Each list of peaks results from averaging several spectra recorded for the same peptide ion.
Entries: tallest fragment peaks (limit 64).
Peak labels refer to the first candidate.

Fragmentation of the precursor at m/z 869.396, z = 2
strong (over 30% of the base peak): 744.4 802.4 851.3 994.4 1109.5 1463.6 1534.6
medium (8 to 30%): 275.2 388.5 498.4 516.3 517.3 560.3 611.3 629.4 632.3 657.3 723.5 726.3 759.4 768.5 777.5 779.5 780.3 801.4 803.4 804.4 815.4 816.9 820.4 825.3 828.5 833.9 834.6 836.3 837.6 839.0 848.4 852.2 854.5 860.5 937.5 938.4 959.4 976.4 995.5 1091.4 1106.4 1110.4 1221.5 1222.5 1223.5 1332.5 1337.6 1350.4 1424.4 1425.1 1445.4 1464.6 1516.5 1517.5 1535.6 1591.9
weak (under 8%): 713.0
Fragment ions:
| m/z | ion |
|---|---|
| 275.2 | y3+ |
| 517.3 | y5+ |
| 632.3 | y6+ |
| 937.5 | y9+ |
| 994.4 | y10+ |
| 1109.5 | y11+ |
| 1222.5 | y12+ |
| 1337.6 | y13+ |
| 713.0 | y14++ |
| 777.5 | y15++ |
| 833.9 | y16++ |
| 516.3 | b5+ |
| 629.4 | b6+ |
| 744.4 | b7+ |
| 801.4 | b8+ |
| 959.4 | b10+ |
| 1106.4 | b11+ |
| 1221.5 | b12+ |
| 1350.4 | b13+ |
| 1463.6 | b14+ |
| 1534.6 | b15+ |
| 848.4 | y8-H2O+ |
| 976.4 | y10-H2O+ |
| 1091.4 | y11-H2O+ |
| 611.3 | b6-H2O+ |
| 726.3 | b7-H2O+ |
| 1332.5 | b13-H2O+ |
| 860.5 | prec-H2O++ |
| 938.4 | y9+ iso1 |
| 995.5 | y10+ iso1 |
| 1110.4 | y11+ iso1 |
| 1223.5 | y12+ iso1 |
| 1464.6 | b14+ iso1 |
Sequences that fit: {"AIESDLDGASM[Oxidation]DELAGK": 0.99}
Mods: oxidation on M11 | Calculated monoisotopic mass: 1736.7775 Da | Explained intensity: 55% | Bonds covered: 14 of 16 | From protein: U3 small nucleolar RNA-associated protein 25 (utp25, O74974) | Taxon: Schizosaccharomyces pombe | Order not fixed by the main ion series: A9-S10, G16-K17

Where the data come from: The analysed material came from Schizosaccharomyces pombe. Ion dissociation was performed by CID. Fragments were measured at unit resolution, so match them within 0.5 m/z.